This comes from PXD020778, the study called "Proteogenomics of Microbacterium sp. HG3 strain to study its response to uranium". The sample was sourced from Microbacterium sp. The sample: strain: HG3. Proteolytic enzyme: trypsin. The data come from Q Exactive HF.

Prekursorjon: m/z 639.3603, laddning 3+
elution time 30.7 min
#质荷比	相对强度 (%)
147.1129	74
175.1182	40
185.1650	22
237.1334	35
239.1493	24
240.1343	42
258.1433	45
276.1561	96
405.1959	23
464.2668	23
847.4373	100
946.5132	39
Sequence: KQIVHNIHVVTELEEK (probable)
Modified residues: none
Molecular formula: C85H142N24O26
Monoisotopic mass: 1915.0527 Da
Precursor error: +3.3 ppm
Explained intensity: 85%
Backbone bonds with an ion: 5 of 15
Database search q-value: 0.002
Source protein: 4-hydroxy-3-methylbut-2-enyl diphosphate reductase (ispH, A0AAJ5SHI0)
Protein positions: 68-83
Residues the ladder does not order: K1-H8, V10-L13
Identified fragments: 147.11: y1, 237.13: int. VH, 239.15: b2-H2O, 240.13: b2-NH3, 258.14: y2-H2O, 276.16: y2, 405.20: y3, 847.44: y7, 946.51: y8